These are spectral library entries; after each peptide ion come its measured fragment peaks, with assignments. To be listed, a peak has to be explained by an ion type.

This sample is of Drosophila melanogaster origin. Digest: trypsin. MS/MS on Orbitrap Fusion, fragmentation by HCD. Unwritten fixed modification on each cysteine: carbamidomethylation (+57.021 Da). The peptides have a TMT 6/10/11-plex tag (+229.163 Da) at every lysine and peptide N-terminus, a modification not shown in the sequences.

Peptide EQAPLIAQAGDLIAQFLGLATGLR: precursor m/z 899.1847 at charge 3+
120.081 : 159 = imm(F), 175.119 : 241 = y(1), 200.103 : 311 = QA internal, 230.170 : 109 = intact tag, 345.224 : 98 = y(3)
372.149 : 82 = QAGD internal, 487.271 : 130 = b(2), 517.309 : 118 = y(5), 530.312 : 86 = a(3), 558.307 : 434 = b(3)
687.416 : 375 = y(7), 768.444 : 999 = b(5), 800.497 : 262 = y(8), 853.531 : 165 = a(6), 881.531 : 526 = b(6)
947.564 : 192 = y(9), 952.566 : 460 = b(7), 1075.622 : 194 = y(10), 1146.658 : 443 = y(11), 1259.737 : 121 = y(12)
1323.703 : 92 = b(11)
How sure: very high

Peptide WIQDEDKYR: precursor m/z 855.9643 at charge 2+
136.076 : 208 = imm(Y), 175.119 : 174 = y(1), 230.170 : 999 = intact tag, 388.254 : 194 = a(1), 416.249 : 466 = b(1)
470.258 : 57 = y(5)(2+), 501.340 : 50 = a(2), 529.332 : 77 = b(2), 648.340 : 47 = y(8)(2+), 657.392 : 55 = b(3)
678.414 : 108 = y(3)-NH3, 695.439 : 569 = y(3), 772.418 : 239 = b(4), 793.439 : 100 = y(4)-NH3, 810.470 : 114 = y(4)
847.450 : 270 = prec-NH3(2+), 922.484 : 58 = y(5)-NH3, 939.511 : 337 = y(5), 1016.486 : 212 = b(6), 1037.514 : 43 = y(6)-NH3
1054.536 : 46 = y(6), 1165.572 : 75 = y(7)-NH3, 1182.593 : 139 = y(7), 1278.647 : 90 = y(8)-NH3, 1295.679 : 302 = y(8)
How sure: very high

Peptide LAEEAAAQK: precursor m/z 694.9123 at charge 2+
230.169 : 999 = intact tag, 315.259 : 196 = a(1), 343.254 : 336 = b(1), 376.275 : 289 = y(1), 414.292 : 186 = b(2)
504.336 : 156 = y(2), 543.335 : 122 = b(3), 575.373 : 155 = y(3), 646.409 : 187 = y(4), 672.375 : 137 = b(4)
717.444 : 213 = y(5), 743.416 : 222 = b(5), 814.450 : 169 = b(6)
How sure: very high

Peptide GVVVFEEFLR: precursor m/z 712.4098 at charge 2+
120.081 : 999 = imm(F), 158.092 : 125 = y(1)-NH3, 175.119 : 427 = y(1), 230.170 : 373 = intact tag, 287.191 : 111 = b(1)
386.259 : 174 = b(2), 435.271 : 161 = y(3), 485.329 : 229 = b(3), 564.315 : 127 = y(4), 584.396 : 300 = b(4)
731.467 : 230 = b(5), 840.422 : 187 = y(6), 860.506 : 228 = b(6), 989.550 : 384 = b(7), 1038.556 : 127 = y(8)
How sure: very high

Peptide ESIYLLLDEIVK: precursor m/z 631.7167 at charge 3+
136.076 : 180 = imm(Y), 376.276 : 536 = y(1), 446.245 : 194 = b(2), 475.344 : 611 = y(2), 559.327 : 335 = b(3)
722.392 : 999 = b(4), 832.497 : 208 = y(5), 835.476 : 820 = b(5), 948.562 : 245 = b(6)
How sure: very high

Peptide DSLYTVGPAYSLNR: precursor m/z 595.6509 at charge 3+
136.076 : 966 = imm(Y), 175.119 : 426 = y(1), 230.170 : 999 = intact tag, 432.233 : 289 = b(2), 489.278 : 381 = y(4)
545.314 : 520 = b(3), 652.340 : 423 = y(5), 708.375 : 478 = b(4), 791.414 : 441 = b(5)-H2O, 809.424 : 462 = b(5)
877.452 : 325 = y(8)
How sure: very high